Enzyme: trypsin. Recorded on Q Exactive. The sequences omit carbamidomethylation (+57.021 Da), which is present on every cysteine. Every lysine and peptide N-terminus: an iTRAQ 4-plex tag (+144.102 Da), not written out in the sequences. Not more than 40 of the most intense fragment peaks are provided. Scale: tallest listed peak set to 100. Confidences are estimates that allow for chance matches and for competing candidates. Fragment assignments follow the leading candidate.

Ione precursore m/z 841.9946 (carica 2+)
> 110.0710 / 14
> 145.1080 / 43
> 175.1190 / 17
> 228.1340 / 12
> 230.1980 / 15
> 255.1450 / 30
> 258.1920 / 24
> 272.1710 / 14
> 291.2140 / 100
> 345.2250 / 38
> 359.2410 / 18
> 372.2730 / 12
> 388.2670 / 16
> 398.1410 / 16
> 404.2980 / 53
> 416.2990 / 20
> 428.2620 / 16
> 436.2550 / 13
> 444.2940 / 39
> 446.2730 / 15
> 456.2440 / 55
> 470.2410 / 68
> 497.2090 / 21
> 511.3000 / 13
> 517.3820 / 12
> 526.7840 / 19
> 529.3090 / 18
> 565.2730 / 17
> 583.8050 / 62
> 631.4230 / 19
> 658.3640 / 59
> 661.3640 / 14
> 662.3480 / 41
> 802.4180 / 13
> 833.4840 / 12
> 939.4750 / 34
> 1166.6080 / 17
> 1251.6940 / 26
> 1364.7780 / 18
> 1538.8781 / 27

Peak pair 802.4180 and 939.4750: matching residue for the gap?
Measured gap 137.0570 versus residue mass 137.0589: a match to histidine (H).

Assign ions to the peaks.
y1 +K	291.2140
y2 +I	404.2980
y3 +I	517.3820
y4 +N	631.4230
b1 +I	258.1920
b4 +RED	658.3640
b6 +GS	802.4180
b7 +H	939.4750
b7^2	470.2410
b8^2 +I	526.7840
b9 +N	1166.6080
b9^2	583.8050
a1	230.1980
precursor-NH3^2	833.4840
int. IN	228.1340
imm H	110.0710
whole tag	145.1080

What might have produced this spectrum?
IREDGSHINIIK (prob. 0.99)

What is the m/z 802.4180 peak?
m/z 802.4180 is due to b6, that is, the first 6 residues (IREDGS), charge 1+.

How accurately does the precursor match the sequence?
The error is +1.6 ppm, given a calculated m/z of 841.9932.

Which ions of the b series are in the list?
b1, b4, b6, b7, b8 and b9.